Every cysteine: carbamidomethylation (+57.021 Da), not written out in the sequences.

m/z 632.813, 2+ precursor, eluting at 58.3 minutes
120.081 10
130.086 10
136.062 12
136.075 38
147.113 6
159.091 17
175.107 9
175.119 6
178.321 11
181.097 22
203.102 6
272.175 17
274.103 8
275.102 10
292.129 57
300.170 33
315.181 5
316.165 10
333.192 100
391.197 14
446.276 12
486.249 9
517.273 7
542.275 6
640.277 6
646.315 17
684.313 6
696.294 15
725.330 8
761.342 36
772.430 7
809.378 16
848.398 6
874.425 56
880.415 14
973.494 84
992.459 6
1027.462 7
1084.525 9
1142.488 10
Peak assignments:
y(1) +R: 175.12
y(4) +VEN: 517.27
y(5) +E: 646.32
y(6) +D: 761.34
y(7) +L: 874.43
y(8) +V: 973.49
b(2) +YQ: 292.13
b(3) +V: 391.20
y(9)-17: 1084.53
y(9)-18^2+: 542.28
b(2)-17: 275.10
immonium Y: 136.08
Putative peptide: YQVLDEVENR
Chance of being right: 99%
Chemical formula: C54H85N15O20; Monoisotopic mass: 1263.6095 Da; Backbone bonds with an ion: 6 of 9; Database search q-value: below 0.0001; Neutral mass: 1263.611 Da
Another precursor seems to contribute: SGELAIADDYGR, charge 2, m/z 633.80; its peaks: b(3) 274.10, y(6) 696.29, y(7) 809.38, y(8) 880.42

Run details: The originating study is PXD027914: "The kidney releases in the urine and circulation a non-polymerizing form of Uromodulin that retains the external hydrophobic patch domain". Experimental condition: organism: Homo sapiens; method: Orbitrap Fusion Lumos, trypsin digest, EThcD. Enzyme used for proteolysis: trypsin. Fragmentation | HCD.